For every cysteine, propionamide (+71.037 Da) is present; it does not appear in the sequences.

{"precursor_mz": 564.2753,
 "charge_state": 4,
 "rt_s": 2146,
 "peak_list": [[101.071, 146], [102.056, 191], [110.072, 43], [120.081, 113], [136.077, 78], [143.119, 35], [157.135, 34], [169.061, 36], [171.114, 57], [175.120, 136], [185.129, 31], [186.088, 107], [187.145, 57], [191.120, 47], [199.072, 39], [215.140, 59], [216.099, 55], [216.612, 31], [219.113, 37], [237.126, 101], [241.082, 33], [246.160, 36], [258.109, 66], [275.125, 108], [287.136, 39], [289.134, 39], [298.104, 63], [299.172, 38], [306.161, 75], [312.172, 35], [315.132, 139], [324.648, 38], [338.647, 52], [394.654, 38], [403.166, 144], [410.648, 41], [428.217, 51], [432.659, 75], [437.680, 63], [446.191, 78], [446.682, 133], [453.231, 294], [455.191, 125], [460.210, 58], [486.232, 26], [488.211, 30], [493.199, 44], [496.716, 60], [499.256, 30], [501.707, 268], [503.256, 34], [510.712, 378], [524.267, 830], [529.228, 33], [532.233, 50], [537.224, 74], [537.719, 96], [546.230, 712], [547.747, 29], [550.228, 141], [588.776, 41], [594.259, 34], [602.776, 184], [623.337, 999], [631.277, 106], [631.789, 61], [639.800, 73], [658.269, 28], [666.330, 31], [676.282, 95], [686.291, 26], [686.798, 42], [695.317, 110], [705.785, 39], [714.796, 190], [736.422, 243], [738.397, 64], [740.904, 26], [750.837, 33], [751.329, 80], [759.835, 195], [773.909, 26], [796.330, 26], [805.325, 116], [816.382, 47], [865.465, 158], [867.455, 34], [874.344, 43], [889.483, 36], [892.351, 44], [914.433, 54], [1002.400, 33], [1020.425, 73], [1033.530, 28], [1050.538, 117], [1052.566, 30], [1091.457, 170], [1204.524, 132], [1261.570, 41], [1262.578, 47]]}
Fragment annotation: 101.071 immonium Q, 102.056 immonium E, 110.072 immonium H, 120.081 immonium F, 143.119 internal LG-CO, 157.135 internal AL-CO, 171.114 internal LG, 175.120 y1, 185.129 internal AL, 186.088 internal GQ, 191.120 internal AF-CO, 216.099 internal QS, 219.113 internal AF, 258.109 internal QE, 275.125 b2, 287.136 internal SQA, 289.134 y2-NH3, 299.172 internal LGQ, 306.161 y2, 312.172 y5²⁺, 315.132 internal GQE, 338.647 b6²⁺, 394.654 b7-NH3²⁺, 403.166 b7²⁺, 428.217 internal LGQE, 437.680 b8-H2O²⁺, 446.682 b8²⁺, 453.231 y3, 460.210 b4, 501.707 b9-H2O²⁺, 510.712 b9²⁺, 524.267 y4, 529.228 b5-H2O, 537.224 b10-H2O²⁺, 537.719 b10-NH3²⁺, 546.230 b10²⁺, 594.259 b11-NH3²⁺, 602.776 b11²⁺, 623.337 y5, 631.277 b12²⁺, 658.269 b6-H2O, 676.282 b6, 686.798 b13-NH3²⁺, 695.317 b13²⁺, 736.422 y6, 750.837 b14-H2O²⁺, 751.329 b14-NH3²⁺, 759.835 b14²⁺, 805.325 b7, 816.382 b15²⁺, 865.465 y7, 874.344 b8-H2O, 892.351 b8, 1002.400 b9-H2O, 1020.425 b9, 1033.530 y9-NH3, 1050.538 y9, 1091.457 b10, 1204.524 b11, 1261.570 b12, 1262.578 b12+i
Rank 1: HHGQSEESQALGQEIVAFMR, probability 0.50; else HHGQSEESQAIGQEIVAFMR, probability 0.50
The sequence fits with Ile and with Leu.
Measured neutral mass: 2253.072 Da

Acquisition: The sample material stems from Desulfofundulus sp. TPOSR. Recorded for this sample: strain: TPOSR (DSM 110707); genome: GCF_011393055.1; material: cells; treatment: lactate (20 mM) as electron donor; time: mid-exponential phase. Digestion of the proteins employed trypsin. Setup: Orbitrap Exploris 480, HCD.